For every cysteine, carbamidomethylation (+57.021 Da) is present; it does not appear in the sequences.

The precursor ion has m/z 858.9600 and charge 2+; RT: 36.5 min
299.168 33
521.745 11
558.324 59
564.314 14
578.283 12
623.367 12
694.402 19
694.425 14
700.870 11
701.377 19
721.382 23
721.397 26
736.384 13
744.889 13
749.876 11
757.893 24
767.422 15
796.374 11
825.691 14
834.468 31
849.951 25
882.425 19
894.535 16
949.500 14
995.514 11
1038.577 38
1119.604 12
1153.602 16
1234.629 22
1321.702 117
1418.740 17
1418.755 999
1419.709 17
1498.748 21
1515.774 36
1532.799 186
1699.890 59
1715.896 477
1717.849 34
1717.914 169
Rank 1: IANPPADGSSIAYTLVK - 99%
Modifications: none | Chemical formula: C77H125N19O25 | Error: -2.3 ppm | Bonds covered: 8 of 16 | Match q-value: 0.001 | Termini: one end was not made by the enzyme
Assignments:
299.168 33 b3
521.745 11 unknown
558.324 59 unknown
564.314 14 b6
578.283 12 unknown
623.367 12 y5
694.402 19 y6
694.425 14 unknown
700.870 11 y14-H2O(2+)
701.377 19 y14-NH3(2+)
721.382 23 unknown
721.397 26 unknown
736.384 13 unknown
744.889 13 unknown
749.876 11 unknown
757.893 24 y15-H2O(2+)
767.422 15 unknown
796.374 11 unknown
825.691 14 unknown
834.468 31 unknown
849.951 25 prec-H2O(2+)
882.425 19 unknown
894.535 16 y8
949.500 14 unknown
995.514 11 unknown
1038.577 38 y10
1119.604 12 unknown
1153.602 16 y11
1234.629 22 unknown
1321.702 117 y13
1418.740 17 unknown
1418.755 999 y14
1419.709 17 unknown
1498.748 21 unknown
1515.774 36 y15-NH3
1532.799 186 y15
1699.890 59 unknown
1715.896 477 unknown
1717.849 34 unknown
1717.914 169 unknown

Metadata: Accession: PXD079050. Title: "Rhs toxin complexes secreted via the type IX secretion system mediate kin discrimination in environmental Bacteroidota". The sample derives from Chryseobacterium nematophagum. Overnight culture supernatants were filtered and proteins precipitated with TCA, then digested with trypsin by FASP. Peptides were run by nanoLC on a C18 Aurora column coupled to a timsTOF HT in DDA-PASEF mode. The sample: material: culture supernatant (secreted proteins); genotype: wild type; time: overnight culture; extract: TCA precipitation. Proteins were proteolysed with trypsin. The peptides were measured on timsTOF HT.